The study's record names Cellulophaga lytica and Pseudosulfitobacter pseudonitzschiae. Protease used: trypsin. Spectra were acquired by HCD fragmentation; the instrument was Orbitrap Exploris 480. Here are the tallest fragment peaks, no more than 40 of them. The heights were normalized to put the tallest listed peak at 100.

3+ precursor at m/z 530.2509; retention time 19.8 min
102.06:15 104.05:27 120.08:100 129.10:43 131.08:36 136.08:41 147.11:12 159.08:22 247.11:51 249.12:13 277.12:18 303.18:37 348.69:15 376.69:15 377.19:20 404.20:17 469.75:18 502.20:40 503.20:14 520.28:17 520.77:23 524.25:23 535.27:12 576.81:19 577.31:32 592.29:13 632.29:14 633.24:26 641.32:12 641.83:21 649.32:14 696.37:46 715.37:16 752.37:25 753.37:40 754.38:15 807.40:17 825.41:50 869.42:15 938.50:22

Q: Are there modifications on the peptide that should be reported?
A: Negative.

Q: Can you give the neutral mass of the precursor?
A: Take the m/z, subtract 1.00728, multiply what remains by 3, and you get 1587.731 Da.

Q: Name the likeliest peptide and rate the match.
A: {"QYNNMLEGYKNSK": "90%"}

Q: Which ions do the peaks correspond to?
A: 102.06: imm. E; 104.05: imm. M; 129.10: y1-H2O; 136.08: imm. Y; 147.11: y1; 348.69: y6(2+); 404.20: y7-H2O(2+); 469.75: y8(2+); 502.20: b4-H2O; 524.25: prec-H2O(3+); 535.27: y9(2+); 592.29: y10(2+); 649.32: y11(2+); 696.37: y6; 807.40: y7-H2O; 825.41: y7; 938.50: y8